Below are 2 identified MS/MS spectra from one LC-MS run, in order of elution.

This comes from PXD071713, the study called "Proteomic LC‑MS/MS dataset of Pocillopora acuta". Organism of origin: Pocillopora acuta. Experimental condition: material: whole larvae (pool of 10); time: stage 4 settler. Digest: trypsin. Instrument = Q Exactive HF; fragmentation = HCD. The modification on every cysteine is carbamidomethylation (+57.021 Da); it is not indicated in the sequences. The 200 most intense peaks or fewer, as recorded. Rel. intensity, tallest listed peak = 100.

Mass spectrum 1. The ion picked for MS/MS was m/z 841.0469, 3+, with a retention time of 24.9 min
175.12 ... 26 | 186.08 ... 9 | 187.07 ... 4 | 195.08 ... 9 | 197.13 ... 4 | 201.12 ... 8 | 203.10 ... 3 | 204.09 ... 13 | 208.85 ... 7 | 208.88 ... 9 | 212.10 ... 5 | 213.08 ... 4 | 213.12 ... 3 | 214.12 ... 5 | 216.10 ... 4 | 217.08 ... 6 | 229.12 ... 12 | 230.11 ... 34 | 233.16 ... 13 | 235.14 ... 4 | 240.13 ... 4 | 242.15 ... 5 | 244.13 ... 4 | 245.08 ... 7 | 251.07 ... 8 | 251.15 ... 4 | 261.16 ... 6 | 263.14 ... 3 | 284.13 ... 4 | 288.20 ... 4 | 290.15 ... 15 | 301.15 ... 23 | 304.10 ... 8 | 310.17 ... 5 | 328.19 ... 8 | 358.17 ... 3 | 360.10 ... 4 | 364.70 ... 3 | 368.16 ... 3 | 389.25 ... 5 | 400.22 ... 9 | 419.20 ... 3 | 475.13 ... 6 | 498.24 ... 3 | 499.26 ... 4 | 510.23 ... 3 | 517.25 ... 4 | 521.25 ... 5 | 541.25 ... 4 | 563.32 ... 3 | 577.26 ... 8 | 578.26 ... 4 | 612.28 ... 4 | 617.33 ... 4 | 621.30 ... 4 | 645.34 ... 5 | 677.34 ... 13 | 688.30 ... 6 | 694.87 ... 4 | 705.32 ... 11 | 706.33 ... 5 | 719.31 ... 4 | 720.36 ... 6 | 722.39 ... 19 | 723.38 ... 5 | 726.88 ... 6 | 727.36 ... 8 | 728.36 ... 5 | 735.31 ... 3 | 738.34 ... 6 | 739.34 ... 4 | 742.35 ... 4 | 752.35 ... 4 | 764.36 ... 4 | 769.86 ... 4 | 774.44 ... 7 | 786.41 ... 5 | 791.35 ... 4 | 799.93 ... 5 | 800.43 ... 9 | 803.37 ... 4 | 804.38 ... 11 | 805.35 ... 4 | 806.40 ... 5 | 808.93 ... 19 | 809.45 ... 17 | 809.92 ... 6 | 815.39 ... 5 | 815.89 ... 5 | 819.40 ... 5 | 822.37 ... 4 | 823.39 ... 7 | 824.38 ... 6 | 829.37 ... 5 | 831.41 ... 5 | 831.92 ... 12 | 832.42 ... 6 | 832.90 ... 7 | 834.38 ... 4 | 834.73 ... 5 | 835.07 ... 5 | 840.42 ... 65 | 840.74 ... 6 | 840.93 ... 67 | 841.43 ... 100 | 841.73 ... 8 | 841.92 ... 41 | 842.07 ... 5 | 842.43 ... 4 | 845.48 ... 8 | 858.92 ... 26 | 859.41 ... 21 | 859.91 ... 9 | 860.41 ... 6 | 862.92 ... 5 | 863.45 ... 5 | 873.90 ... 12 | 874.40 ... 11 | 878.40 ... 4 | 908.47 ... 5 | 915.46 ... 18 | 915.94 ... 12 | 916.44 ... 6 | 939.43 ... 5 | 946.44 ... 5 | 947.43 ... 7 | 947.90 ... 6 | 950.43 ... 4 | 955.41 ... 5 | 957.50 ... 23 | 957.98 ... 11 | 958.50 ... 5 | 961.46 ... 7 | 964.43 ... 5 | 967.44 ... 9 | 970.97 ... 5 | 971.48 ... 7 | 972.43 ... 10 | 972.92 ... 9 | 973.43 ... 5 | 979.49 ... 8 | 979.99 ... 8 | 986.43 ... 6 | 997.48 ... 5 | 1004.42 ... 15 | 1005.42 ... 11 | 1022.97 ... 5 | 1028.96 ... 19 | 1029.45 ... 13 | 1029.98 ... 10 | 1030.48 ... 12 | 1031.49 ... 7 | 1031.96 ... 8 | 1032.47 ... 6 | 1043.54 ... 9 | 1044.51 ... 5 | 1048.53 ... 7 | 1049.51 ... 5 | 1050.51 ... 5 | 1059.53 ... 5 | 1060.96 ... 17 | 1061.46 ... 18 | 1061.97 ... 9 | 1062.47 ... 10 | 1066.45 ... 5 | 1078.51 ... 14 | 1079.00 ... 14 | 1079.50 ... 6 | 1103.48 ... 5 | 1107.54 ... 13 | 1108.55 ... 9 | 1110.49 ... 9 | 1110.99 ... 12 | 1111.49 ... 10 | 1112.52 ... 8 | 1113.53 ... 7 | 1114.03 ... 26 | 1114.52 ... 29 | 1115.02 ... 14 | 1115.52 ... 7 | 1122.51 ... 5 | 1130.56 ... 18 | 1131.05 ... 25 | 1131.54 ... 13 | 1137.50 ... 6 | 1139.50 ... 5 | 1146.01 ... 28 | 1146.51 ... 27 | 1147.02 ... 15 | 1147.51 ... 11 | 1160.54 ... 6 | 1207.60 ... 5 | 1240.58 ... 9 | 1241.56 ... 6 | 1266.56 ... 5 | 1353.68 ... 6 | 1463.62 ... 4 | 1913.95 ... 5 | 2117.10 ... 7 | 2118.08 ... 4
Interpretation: TQAVINYREDESM(+15.99)YVQATDDR picked at isotope +1, 99%
Annotated peaks:
175.12: y1
290.15: y2
577.26: y5
705.32: y6
804.38: y7
967.44: y8
1004.42: y16^2+
1060.96: y17^2+
1110.49: y18^2+
1146.01: y19^2+
230.11: b2
301.15: b3
400.22: b4
972.43: b16^2+
688.30: y6-NH3
950.43: y8-NH3
1266.56: y11-CH4SO
1028.96: y17-CH4SO^2+
1137.50: y19-NH3^2+
212.10: b2-H2O
213.08: b2-NH3
284.13: b3-NH3
578.26: y5 13C
1029.45: y17-CH4SO^2+ 13C
1061.46: y17^2+ 13C
1061.97: y17^2+ 13C2
1062.47: y17^2+ 13C3
1110.99: y18^2+ 13C
1111.49: y18^2+ 13C2
1146.51: y19^2+ 13C
1147.02: y19^2+ 13C2
1147.51: y19^2+ 13C3

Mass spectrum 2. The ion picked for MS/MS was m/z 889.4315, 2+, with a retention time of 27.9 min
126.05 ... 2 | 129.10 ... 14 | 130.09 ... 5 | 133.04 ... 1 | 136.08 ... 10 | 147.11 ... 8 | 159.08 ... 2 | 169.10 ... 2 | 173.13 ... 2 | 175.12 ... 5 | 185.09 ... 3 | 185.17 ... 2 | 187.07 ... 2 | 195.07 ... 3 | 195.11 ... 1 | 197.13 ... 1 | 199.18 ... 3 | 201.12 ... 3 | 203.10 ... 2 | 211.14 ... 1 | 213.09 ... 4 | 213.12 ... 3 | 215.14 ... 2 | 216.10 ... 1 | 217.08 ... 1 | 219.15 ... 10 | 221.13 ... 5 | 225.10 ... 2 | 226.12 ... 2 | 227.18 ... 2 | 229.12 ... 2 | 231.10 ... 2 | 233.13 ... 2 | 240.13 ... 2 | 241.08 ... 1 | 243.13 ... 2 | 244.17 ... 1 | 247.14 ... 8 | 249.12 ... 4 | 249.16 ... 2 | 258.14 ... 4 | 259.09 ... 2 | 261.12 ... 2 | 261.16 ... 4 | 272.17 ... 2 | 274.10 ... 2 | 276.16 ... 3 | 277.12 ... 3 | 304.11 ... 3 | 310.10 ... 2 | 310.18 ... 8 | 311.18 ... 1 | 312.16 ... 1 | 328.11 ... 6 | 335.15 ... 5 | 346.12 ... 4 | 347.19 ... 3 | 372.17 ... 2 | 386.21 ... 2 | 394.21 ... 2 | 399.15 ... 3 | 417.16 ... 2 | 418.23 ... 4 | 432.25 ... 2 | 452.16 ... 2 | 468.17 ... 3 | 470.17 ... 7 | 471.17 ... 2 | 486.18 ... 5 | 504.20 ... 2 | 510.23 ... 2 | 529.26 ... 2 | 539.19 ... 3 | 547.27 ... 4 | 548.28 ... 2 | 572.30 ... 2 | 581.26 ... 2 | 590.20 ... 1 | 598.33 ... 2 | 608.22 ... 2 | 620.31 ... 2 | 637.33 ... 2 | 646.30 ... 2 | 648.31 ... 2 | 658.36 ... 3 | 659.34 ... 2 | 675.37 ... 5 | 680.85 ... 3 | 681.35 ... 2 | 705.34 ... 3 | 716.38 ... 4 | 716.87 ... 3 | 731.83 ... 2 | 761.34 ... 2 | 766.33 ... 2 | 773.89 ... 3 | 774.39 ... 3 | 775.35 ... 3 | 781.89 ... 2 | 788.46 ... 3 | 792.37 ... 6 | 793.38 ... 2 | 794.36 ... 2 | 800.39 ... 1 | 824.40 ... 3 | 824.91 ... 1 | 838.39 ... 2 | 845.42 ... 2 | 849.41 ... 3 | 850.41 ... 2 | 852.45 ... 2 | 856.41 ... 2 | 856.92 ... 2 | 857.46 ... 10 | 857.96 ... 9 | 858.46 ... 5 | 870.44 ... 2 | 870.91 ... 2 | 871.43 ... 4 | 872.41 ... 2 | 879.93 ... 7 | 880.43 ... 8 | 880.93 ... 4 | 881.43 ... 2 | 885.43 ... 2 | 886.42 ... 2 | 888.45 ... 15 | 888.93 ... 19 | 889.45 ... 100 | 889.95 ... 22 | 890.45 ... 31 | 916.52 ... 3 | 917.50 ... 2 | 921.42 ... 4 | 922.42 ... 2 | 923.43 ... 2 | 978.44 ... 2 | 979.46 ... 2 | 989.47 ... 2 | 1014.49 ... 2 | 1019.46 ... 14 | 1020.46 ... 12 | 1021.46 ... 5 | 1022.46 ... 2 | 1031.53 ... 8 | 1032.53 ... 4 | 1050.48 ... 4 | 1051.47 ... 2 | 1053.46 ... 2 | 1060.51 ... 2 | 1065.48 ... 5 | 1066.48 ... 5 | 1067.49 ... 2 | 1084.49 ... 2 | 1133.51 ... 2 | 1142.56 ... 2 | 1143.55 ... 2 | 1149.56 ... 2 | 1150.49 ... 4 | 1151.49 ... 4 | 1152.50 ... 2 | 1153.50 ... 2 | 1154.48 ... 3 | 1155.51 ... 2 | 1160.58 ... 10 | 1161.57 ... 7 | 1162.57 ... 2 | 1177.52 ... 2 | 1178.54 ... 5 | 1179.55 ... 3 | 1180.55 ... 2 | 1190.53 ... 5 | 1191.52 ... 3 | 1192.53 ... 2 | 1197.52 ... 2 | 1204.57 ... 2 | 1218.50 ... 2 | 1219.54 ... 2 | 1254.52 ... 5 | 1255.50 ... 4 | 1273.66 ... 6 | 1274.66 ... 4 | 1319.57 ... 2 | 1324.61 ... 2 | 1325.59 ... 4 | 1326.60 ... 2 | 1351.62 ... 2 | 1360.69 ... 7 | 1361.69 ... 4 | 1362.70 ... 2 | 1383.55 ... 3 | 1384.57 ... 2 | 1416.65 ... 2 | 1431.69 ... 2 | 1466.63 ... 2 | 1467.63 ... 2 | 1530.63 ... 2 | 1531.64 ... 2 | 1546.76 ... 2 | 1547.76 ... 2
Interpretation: ETDASLEDQLKEAAEK picked at isotope +1, 99%
Annotated peaks:
147.11: y1
276.16: y2
347.19: y3
418.23: y4
547.27: y5
675.37: y6
788.46: y7
916.52: y8
1031.53: y9
1160.58: y10
1273.66: y11
637.33: y11^2+
1360.69: y12
680.85: y12^2+
716.38: y13^2+
1546.76: y14
773.89: y14^2+
824.40: y15^2+
231.10: b2
346.12: b3
417.16: b4
504.20: b5
129.10: y1-H2O
130.09: y1-NH3
258.14: y2-H2O
529.26: y5-H2O
1142.56: y10-H2O
1143.55: y10-NH3
213.09: b2-H2O
328.11: b3-H2O
399.15: b4-H2O
486.18: b5-H2O
1084.49: b10-H2O
203.10: a2
879.93: parent-H2O^2+
880.43: parent-NH3^2+
888.93: parent^2+
274.10: int DAS
548.28: y5 13C
716.87: y13^2+ 13C
774.39: y14^2+ 13C
880.93: parent-NH3^2+ 13C
881.43: parent-NH3^2+ 13C2
1032.53: y9 13C
1274.66: y11 13C
1361.69: y12 13C
1362.70: y12 13C2
1547.76: y14 13C